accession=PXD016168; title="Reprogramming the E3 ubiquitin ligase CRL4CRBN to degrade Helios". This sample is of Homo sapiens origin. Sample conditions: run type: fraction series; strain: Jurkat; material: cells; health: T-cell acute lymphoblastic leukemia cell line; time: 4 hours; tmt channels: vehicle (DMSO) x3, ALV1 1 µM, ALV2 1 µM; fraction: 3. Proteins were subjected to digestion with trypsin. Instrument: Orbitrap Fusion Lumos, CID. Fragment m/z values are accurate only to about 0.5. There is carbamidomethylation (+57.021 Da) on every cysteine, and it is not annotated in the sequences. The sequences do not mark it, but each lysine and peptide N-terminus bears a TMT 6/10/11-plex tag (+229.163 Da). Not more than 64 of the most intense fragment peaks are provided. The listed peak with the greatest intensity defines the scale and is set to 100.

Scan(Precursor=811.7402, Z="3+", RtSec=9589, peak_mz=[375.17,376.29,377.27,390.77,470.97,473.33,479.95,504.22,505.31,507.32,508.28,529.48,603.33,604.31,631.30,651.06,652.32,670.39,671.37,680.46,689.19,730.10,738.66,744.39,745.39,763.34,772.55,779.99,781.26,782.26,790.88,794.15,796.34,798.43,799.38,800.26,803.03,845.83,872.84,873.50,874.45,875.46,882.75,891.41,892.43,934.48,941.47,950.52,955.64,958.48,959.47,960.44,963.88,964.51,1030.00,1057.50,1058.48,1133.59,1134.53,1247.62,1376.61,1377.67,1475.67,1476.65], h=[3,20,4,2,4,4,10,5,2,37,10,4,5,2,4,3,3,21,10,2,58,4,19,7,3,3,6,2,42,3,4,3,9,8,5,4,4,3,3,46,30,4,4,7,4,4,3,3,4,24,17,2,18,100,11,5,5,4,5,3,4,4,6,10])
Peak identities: 376.29 [y1] | 377.27 [y1 13C] | 479.95 [y5++] | 507.32 [y2] | 508.28 [y2 13C] | 529.48 [y6++] | 603.33 [a3] | 631.30 [b3] | 651.06 [y8++] | 670.39 [y3] | 671.37 [y3 13C] | 689.19 [b9++] | 738.66 [b10++] | 744.39 [b4] | 745.39 [b4 13C] | 781.26 [y10++] | 798.43 [y4] | 799.38 [y4 13C] | 873.50 [b5] | 874.45 [b5 13C] | 941.47 [y5-NH3] | 958.48 [y5] | 959.47 [y5 13C] | 963.88 [b13++] | 1057.50 [y6] | 1133.59 [b7] | 1247.62 [b8] | 1376.61 [b9] | 1377.67 [b9 13C] | 1475.67 [b10]
Suggested sequence: CLQLEPYNEVCQYMK - almost certain
Modifications: only the fixed ones; Formula: C101[13C]8H171N23[15N]2O31S3; Monoisotopic mass: 2432.1944 Da; Mass error: +1.8 ppm; Cleavages seen: 11 of 14; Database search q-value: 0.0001; From protein: Tetratricopeptide repeat protein 13 (TTC13, Q8NBP0); Position in protein: 377-391; Order taken from the database: C1-Q3, P6-Y7